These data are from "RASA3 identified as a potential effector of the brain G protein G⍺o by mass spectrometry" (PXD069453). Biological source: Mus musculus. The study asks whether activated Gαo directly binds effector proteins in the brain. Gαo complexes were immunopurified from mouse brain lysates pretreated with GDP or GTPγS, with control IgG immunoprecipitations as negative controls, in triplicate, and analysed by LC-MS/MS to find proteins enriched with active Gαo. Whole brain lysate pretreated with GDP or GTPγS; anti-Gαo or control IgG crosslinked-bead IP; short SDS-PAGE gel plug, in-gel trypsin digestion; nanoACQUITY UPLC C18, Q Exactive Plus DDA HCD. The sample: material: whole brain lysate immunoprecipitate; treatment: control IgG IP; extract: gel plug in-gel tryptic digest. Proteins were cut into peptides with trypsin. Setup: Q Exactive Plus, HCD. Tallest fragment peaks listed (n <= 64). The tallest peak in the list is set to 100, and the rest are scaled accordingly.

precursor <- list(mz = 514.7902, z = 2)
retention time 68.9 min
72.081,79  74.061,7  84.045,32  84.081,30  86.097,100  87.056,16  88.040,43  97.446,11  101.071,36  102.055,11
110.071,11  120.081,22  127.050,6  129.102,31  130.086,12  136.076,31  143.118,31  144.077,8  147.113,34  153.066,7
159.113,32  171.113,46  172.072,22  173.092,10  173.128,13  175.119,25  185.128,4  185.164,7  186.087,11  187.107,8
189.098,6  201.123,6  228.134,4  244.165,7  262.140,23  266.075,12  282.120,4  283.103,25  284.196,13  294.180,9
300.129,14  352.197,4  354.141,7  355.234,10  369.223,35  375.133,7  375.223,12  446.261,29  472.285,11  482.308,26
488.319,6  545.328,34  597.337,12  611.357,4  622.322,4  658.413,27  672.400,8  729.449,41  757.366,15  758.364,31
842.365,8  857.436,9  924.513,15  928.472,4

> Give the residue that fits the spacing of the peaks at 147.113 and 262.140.
The two peaks differ by 115.027; this matches aspartate (D), residue mass 115.027.

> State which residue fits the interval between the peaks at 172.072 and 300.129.
It works out to 128.057, which fits glutamine (Q) (residue mass 128.059).

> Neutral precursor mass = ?
It comes to 1027.566 Da, via (m/z − 1.00728) × 2.

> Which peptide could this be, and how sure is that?
NGQALVALDK
Assignment confidence: confident

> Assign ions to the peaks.
imm(V): 72.081
imm(Q-NH3): 84.045
imm(K-NH3): 84.081
imm(L/I): 86.097
a1: 87.056
imm(D): 88.040
imm(Q): 101.071
y1-H2O: 129.102
y1-NH3: 130.086
internal VA-CO: 143.118
a2: 144.077
y1: 147.113
internal VA: 171.113
b2: 172.072
internal AL: 185.128
internal GQ: 186.087
y2: 262.140
b3-H2O: 282.120
b3-NH3: 283.103
internal ALV: 284.196
b3: 300.129
b4-NH3: 354.141
internal ALVA: 355.234
y3: 375.223
y4: 446.261
y5: 545.328
y6: 658.413
y7: 729.449

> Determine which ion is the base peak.
mz=86.097; ion=imm(L/I); description=the immonium ion of leucine or isoleucine

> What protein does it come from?
Actin-binding LIM protein 2 (Ablim2, Q8BL65), residues 162 to 171.

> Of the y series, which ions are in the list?
y1, y2, y3, y4, y5, y6 and y7.

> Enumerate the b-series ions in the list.
b2 and b3.